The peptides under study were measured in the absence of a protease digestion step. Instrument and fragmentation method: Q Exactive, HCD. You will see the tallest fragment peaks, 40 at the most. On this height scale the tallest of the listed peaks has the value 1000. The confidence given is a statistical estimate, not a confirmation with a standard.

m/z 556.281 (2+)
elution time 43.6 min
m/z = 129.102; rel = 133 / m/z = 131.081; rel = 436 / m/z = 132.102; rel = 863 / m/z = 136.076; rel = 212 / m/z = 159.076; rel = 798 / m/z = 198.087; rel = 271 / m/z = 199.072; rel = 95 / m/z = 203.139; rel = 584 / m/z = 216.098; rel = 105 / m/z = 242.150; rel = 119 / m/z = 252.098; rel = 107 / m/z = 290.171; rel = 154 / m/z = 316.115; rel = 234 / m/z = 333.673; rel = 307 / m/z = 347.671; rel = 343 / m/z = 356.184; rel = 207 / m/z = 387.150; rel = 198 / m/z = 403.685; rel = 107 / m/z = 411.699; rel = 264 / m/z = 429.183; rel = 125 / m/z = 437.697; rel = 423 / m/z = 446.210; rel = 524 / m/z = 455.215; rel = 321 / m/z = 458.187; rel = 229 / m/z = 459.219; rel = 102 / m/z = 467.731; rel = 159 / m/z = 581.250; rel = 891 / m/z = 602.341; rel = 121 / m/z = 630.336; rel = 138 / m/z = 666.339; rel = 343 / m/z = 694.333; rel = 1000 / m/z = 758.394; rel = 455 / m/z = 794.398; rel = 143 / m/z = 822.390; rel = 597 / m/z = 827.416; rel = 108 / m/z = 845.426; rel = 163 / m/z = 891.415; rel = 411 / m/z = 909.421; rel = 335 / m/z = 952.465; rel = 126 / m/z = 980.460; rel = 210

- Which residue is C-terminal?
  Leucine or isoleucine (L/I)

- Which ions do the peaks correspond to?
  int SA-CO = 131.081; y1 = 132.102; immonium Y = 136.076; int SA = 159.076; int QS-H2O = 198.087; y2 = 203.139; int QS = 216.098; int LQ = 242.150; y3 = 290.171; b5++ = 347.671; b6++ = 411.699; b7-H2O++ = 446.210; b7++ = 455.215; b4 = 581.250; b5-CH4SO = 630.336; a5 = 666.339; b5 = 694.333; b6-CH4SO = 758.394; a6 = 794.398; b6 = 822.390; b7-CH4SO = 845.426; b7-H2O = 891.415; b7 = 909.421; a8 = 952.465; b8 = 980.460

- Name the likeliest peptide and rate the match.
  M[+15.9949]RYNLQSAL
Assignment confidence: confident, 99%

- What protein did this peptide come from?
  Contactin-associated protein 1 (CNTNAP1, P78357), residues 1009 to 1017.

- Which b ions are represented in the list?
  b4, b5, b6, b7 and b8.

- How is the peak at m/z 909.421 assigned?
  The m/z 909.421 peak is b7, meaning the first 7 residues (MRYNLQS), charge 1+.

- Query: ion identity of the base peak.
  m/z 694.333 = b5; the first 5 residues (MRYNL), charge 1+.